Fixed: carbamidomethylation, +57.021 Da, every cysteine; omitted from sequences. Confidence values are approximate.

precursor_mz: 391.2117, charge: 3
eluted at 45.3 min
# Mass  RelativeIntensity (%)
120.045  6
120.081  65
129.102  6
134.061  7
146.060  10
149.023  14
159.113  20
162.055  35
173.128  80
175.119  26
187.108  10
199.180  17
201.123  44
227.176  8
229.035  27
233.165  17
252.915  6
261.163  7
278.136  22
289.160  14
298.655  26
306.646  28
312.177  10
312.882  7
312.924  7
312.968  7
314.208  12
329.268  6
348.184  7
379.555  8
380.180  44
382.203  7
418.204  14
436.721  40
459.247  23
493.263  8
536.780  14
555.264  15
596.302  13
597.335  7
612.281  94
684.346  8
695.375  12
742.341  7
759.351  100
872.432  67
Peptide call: VSILFGHENR
Confidence: 99%
Not ruled out: -
Modified residues: none
Elemental formula: C52H82N16O15
Calculated mass: 1170.6146 Da
Bonds covered: 9 of 9
Residues the ladder does not order: none
What each peak is: {"Imm-F": 120.08, "a2": 159.11, "int(SI-CO)": 173.13, "y1": 175.12, "b2": 187.11, "int(IL-CO)": 199.18, "int(SI)": 201.12, "int(IL)": 227.18, "y4^2+": 278.14, "y2": 289.16, "y5^2+": 306.65, "int(SIL)": 314.21, "y6^2+": 380.18, "y3": 418.20, "y7^2+": 436.72, "y8^2+": 493.26, "y9^2+": 536.78, "y4": 555.26, "y5": 612.28, "y6": 759.35, "y7": 872.43}

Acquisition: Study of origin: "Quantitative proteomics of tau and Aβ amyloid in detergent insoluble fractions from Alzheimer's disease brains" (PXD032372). Sampled organism(s): Homo sapiens. Protease for the digest: trypsin. Spectra from Orbitrap Eclipse, fragmentation method HCD.